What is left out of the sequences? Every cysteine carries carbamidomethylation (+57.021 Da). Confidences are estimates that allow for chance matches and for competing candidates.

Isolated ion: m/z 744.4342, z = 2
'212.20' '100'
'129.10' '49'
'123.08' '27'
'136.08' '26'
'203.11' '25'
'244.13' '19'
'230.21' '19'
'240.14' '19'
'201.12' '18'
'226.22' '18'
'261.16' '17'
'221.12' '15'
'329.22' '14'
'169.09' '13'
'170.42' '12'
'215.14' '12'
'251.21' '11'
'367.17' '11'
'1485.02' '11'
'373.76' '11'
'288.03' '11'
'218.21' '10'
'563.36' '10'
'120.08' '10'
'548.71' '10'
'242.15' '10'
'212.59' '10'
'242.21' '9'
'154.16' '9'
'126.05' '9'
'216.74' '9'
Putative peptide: unassigned

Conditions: This sample is of Homo sapiens origin. The sample: material: pottery residue (ceramic sherd powder); setting: archaeological site, Early Bronze Age ritual enclosure; time: Early Bronze Age (third millennium BCE); extract: sequential acidic and alkaline SDS extraction, pooled. Protein cleavage by trypsin. MS used: Q Exactive Plus. Peaks come from MaxQuant's processed lists, in which most multiply charged fragments are given as 1+.